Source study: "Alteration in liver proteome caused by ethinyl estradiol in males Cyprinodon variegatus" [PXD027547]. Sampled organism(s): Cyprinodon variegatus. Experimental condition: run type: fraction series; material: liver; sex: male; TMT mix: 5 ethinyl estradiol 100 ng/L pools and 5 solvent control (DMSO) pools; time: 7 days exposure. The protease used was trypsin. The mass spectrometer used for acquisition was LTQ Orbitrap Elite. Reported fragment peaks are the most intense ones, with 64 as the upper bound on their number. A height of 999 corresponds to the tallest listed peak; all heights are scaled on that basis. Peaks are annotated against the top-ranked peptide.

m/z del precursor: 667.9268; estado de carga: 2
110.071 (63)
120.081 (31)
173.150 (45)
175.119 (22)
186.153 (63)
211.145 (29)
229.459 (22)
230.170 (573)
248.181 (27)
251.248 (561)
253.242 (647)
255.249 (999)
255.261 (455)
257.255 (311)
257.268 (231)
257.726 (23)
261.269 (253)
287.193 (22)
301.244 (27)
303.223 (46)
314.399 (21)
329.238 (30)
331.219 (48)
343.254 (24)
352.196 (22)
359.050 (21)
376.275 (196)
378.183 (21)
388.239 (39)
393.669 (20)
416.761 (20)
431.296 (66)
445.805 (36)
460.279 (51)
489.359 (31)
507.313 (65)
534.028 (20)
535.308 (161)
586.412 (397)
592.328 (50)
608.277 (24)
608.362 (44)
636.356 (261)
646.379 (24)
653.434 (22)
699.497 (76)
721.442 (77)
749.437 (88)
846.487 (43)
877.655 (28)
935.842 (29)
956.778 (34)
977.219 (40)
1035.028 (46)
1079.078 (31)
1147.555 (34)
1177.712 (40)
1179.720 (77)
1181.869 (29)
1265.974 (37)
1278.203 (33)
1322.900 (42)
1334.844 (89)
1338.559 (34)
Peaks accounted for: 376.275 is y1; 489.359 is y2; 586.412 is y3; 699.497 is y4; 331.219 is b1; 388.239 is b2; 535.308 is b3; 636.356 is b4; 749.437 is b5; 846.487 is b6; 303.223 is a1; 507.313 is a3; 608.362 is a4; 721.442 is a5; 1334.844 is precursor; 120.081 is imm. F; 230.170 is intact tag
Candidate sequences: {"(tmt)-TGFTLPLK(tmt)": "99%"}
Molecular formula: C58[13C]8H109N11[15N]2O15
Error: +1.1 ppm
Intensity explained: 32%
Bond coverage: 7 of 7
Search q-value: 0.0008
Source protein: ATPase family AAA domain containing 3A (A0A3Q2EJQ0)
Location: 589-596
Species: Cyprinodon variegatus
Observed mass: 1333.839 Da